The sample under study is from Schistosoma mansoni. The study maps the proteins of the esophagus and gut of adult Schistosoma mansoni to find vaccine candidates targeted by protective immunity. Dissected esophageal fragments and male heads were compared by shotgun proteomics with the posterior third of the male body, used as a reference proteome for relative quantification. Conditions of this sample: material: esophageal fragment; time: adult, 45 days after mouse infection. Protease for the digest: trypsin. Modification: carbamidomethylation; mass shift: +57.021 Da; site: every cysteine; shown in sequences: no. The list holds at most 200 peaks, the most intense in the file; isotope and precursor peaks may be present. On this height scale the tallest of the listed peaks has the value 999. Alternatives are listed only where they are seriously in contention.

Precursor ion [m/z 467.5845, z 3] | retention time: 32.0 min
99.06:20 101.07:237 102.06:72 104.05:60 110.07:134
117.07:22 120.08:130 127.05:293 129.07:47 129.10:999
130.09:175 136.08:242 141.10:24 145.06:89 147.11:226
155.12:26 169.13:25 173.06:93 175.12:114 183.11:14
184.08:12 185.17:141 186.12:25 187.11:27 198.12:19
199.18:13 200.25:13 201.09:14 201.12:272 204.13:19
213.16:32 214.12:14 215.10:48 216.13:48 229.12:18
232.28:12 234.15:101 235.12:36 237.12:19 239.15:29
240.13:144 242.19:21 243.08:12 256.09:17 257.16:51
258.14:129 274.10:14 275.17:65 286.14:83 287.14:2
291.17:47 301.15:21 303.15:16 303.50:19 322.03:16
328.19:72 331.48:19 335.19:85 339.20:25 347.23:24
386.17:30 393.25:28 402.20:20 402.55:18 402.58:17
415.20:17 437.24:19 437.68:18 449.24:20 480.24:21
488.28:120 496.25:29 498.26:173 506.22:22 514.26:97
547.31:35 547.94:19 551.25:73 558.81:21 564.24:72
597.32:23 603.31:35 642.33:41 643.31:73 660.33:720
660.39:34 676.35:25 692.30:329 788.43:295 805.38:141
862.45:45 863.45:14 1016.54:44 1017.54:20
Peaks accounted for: y1 147.11 | y2 275.17 | y4++ 216.13 | y5 488.28 | y6 603.31 | y7 660.33 | y8 788.43 | y10 1016.54 | b2 173.06 | b3 286.14 | y1-H2O 129.10 | y1-NH3 130.09 | y2-H2O 257.16 | y7-H2O 642.33 | y7-NH3 643.31 | a2 145.06 | a3 258.14 | internal-GGV 214.12 | internal-KGD 301.15 | internal-DIV 328.19 | immonium Q 101.07 | b3 M+1 287.14 | y10 M+1 1017.54
What it could be:
  GDIVDIKGDGGVQK (99%)
Molecular formula: C59H101N17O22
Mass error: +0.7 ppm
Explained intensity: 48%
Bonds covered: 10 of 13
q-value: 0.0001
Order not fixed by the main ion series: G1-D2, D5-I6, G11-V12